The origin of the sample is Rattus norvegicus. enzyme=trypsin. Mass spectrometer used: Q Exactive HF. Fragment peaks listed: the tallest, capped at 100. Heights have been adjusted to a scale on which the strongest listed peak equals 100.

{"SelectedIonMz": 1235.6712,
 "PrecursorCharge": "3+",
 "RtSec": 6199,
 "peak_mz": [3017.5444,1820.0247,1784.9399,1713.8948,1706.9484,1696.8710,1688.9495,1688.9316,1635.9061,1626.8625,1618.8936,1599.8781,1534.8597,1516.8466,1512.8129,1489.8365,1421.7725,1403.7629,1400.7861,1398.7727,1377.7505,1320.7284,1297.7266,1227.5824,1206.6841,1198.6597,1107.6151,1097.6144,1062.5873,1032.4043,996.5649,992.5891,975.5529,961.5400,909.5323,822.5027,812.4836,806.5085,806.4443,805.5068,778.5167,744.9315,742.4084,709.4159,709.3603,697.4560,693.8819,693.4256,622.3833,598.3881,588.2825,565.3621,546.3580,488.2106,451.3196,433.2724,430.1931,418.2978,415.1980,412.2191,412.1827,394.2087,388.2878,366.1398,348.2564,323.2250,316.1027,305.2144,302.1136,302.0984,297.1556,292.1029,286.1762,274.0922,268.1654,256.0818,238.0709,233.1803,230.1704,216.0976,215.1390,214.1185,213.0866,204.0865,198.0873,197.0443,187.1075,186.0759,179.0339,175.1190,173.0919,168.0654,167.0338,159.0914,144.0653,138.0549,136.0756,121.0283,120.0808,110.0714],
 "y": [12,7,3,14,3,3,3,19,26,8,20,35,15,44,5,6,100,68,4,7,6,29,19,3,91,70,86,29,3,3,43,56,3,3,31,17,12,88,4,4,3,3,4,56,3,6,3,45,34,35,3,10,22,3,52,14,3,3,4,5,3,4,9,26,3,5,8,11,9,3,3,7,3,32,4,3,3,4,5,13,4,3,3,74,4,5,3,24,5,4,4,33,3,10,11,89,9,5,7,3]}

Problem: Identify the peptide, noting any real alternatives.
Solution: (+304.21)-QIFLWDVNTLTALTASNNTVTTSSLSGNK(+304.21), 99%

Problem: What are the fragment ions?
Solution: b9 (1421.7725), b7 (1206.6841), b4 (806.5085), b6 (1107.6151), y9 (1198.6597), b9-H2O (1403.7629), b5 (992.5891), y4 (709.4159), y1 (451.3196), b3 (693.4256), b10-H2O (1516.8466), y7 (996.5649), y3 (622.3833), y6 (909.5323), b8 (1320.7284), y8 (1097.6144), b11 (1635.9061), b2 (546.3580), b11-NH3 (1618.8936), y10 (1297.7266), b12-H2O (1688.9316), y5 (822.5027), b10 (1534.8597), b1 (433.2724), y14 (1713.8948), internal NT (216.0976), intact tag (305.2144), immonium W (159.0914), y2 (565.3621), internal WD (302.1136), y13 (1626.8625), immonium F (120.0808), b13 (1820.0247), y11 (1398.7727), y12 (1512.8129), internal NT-H2O (198.0873), internal LWD (415.1980), internal TL (215.1390), internal LTA-H2O (268.1654), internal TA (173.0919), y14-NH3 (1696.8710), b12 (1706.9484), internal VN (214.1185), a4 (778.5167), internal LTA (286.1762), internal DVNT (430.1931), y15 (1784.9399), b5-NH3 (975.5529)

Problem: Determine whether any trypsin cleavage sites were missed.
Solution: Missed sites: 0.

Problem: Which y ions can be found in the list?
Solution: y1, y2, y3, y4, y5, y6, y7, y8, y9, y10, y11, y12, y13, y14 and y15.

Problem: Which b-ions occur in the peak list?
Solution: b1, b2, b3, b4, b5, b6, b7, b8, b9, b10, b11, b12 and b13.

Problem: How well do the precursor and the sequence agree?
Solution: Using the theoretical m/z of 1235.6712, one obtains an error of 0.0 ppm.